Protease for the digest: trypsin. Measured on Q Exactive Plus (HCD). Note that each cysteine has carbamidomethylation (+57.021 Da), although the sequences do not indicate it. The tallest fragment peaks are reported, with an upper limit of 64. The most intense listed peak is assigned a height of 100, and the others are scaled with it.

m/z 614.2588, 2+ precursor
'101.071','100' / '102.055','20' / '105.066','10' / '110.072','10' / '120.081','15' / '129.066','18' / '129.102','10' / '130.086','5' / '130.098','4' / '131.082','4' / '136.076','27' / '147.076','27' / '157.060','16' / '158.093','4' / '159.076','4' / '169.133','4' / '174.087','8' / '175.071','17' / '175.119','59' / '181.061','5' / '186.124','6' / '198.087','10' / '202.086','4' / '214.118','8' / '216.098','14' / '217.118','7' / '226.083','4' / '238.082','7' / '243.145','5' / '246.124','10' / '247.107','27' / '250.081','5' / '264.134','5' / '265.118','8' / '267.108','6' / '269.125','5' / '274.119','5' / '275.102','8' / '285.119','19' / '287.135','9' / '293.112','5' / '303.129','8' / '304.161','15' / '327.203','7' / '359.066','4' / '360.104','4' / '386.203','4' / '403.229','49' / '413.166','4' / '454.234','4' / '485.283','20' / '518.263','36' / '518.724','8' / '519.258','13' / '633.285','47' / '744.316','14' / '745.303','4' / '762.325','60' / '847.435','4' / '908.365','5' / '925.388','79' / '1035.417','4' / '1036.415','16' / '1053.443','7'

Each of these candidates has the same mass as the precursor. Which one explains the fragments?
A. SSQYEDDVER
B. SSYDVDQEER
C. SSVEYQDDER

A fits best. b and y ions that find a matching peak: 9 for A, 4 for B and 5 for C.

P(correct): 0.99
Annotated peaks:
175.119	y1 +R
304.161	y2 +E
403.229	y3 +V
633.285	y5 +DD
762.325	y6 +E
925.388	y7 +Y
1053.443	y8 +Q
175.071	b2 +SS
303.129	b3 +Q
158.093	y1-NH3
287.135	y2-NH3
386.203	y3-NH3
744.316	y6-H2O
745.303	y6-NH3
908.365	y7-NH3
1036.415	y8-NH3
157.060	b2-H2O
285.119	b3-H2O
147.076	a2
198.087	internal-SQ-H2O
216.098	internal-SQ
265.118	internal-YE-CO
275.102	internal-YE-H2O
293.112	internal-YE
360.104	internal-EDD
101.071	imm Q
102.055	imm E
136.076	imm Y